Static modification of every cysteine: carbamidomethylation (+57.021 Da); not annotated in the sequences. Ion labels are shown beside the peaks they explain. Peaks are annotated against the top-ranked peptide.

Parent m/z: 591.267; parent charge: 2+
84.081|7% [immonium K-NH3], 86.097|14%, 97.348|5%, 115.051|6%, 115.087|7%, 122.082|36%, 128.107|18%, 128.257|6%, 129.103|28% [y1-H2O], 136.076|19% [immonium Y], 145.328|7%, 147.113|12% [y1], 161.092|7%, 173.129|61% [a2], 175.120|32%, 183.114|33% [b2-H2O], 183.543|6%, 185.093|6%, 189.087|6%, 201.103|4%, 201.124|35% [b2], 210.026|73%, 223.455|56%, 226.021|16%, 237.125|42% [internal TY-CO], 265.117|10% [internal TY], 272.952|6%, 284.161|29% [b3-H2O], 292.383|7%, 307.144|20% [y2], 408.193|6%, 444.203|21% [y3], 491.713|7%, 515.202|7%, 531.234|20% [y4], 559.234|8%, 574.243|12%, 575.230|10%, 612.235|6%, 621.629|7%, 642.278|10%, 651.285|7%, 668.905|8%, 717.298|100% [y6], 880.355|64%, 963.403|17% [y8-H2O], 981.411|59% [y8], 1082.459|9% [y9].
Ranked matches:
1. VTTYGESHCK [high]
Modified residues: only the fixed ones
Chemical formula: C49H76N14O18S
Calculated mass: 1180.5183 Da
Explained intensity: 53%
Bonds covered: 7 of 9
From protein: Chorismate synthase ARO2 (ARO2, P28777)
Location: 10-19
Protein's organism: Saccharomyces cerevisiae
Order not shown by the fragments: T3-Y4, G5-E6

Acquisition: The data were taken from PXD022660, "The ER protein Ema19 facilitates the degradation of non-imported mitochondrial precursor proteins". The study covers Chlamydomonas reinhardtii and Saccharomyces cerevisiae. Sample details: material: cell lysate; medium: full medium with 2% glucose; extract: GFP-Trap co-immunoprecipitation, on-bead tryptic digest. Digestion: trypsin. For these measurements the instrument was Q Exactive HF. Processing: isotope clusters collapsed and converted to charge 1; other peaks left as measured.